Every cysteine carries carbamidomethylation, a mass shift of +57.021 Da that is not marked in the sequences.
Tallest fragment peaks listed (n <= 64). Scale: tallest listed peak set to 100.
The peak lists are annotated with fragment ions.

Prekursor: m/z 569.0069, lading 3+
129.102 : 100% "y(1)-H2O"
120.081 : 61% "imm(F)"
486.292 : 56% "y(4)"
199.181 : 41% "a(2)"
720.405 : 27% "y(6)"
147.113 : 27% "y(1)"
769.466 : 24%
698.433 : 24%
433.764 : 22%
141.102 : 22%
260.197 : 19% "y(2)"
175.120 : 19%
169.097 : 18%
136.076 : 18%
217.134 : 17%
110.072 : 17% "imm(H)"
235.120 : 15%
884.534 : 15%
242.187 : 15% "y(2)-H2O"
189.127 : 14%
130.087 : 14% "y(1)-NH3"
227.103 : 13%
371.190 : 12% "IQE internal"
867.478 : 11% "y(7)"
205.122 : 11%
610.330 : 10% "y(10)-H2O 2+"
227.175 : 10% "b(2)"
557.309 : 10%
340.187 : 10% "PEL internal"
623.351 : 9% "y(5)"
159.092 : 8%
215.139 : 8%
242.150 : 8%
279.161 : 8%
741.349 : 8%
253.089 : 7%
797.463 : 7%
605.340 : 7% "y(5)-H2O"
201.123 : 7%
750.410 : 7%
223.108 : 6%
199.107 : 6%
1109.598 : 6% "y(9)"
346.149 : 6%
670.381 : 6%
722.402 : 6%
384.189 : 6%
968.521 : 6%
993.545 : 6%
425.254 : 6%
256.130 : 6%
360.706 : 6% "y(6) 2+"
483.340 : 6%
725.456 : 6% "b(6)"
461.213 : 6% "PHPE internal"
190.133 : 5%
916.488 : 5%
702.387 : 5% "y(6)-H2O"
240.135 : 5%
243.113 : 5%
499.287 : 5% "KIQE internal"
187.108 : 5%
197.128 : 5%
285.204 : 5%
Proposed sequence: IIKIQELFPHPELK (99%)
Explained intensity: 54%
Backbone bonds with an ion: 9 of 13
Residues the ladder does not order: K3-Q5, P11-E12

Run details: Sample details: run type: standard. Fragmentation was done with HCD. The peptides are synthetic standards.